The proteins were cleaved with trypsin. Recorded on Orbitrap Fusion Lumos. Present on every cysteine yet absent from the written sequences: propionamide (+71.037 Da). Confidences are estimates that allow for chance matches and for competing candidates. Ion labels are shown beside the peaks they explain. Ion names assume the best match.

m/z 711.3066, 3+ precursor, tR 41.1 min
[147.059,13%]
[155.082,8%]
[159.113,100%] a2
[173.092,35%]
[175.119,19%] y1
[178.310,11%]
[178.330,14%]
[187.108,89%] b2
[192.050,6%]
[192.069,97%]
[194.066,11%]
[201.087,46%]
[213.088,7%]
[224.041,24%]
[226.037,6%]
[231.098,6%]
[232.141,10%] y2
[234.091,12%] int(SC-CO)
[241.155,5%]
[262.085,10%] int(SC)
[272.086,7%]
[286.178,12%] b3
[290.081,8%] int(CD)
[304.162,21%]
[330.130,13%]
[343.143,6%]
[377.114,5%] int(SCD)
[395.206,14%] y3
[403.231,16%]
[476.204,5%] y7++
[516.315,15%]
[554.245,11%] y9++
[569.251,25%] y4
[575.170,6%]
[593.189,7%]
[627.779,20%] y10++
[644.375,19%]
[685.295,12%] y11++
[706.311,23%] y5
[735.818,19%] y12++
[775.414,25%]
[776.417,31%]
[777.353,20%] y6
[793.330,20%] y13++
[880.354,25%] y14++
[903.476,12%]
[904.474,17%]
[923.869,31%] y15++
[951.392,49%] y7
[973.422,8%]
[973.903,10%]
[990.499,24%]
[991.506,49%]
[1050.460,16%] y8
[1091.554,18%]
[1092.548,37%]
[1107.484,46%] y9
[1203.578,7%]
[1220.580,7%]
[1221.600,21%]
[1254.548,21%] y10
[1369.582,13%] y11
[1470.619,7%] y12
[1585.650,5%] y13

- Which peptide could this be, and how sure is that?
  SVVSCDTDFGVCAHCYGR, confident
Looks chimeric with: AEETSQMQLVER [z=2] - 201.09 -> b2, 304.16 -> y2, 330.13 -> b3, 403.23 -> y3, 516.32 -> y4, 644.38 -> y5, 775.41 -> y6, 903.48 -> y7, 990.50 -> y8, 1091.55 -> y9